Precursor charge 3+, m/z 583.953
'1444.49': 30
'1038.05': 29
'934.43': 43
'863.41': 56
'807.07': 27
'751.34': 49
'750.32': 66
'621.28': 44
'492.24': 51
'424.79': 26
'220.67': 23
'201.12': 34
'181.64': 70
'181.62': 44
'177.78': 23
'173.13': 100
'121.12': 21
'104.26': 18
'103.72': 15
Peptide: SLSVGAAETALEEWMR
Confidence: 90%
Competing matches: none found
Modified residues: none
Matched intensity: 51%
Cleavages seen: 6 of 15
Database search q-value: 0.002
From protein: Pentatricopeptide repeat-containing protein At5g46580, chloroplastic (At5g46580, Q9LS25)
Precursor neutral mass: 1748.837 Da
Order not fixed by the main ion series: S1-L2, S3-T9, W14-R16
Fragment annotation: a2 = 173.13 | b2 = 201.12 | y3 = 492.24 | y4 = 621.28 | y5 = 750.32 | y6 = 863.41 | y7 = 934.43

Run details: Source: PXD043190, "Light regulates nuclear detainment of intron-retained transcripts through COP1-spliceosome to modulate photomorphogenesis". Biological source: Arabidopsis thaliana. Sample conditions: genotype: DCS3 overexpression (HA tag); treatment: immunoprecipitation bait DCS3 (HA tag). Digestion: trypsin. MS/MS on Orbitrap Fusion, fragmentation by HCD.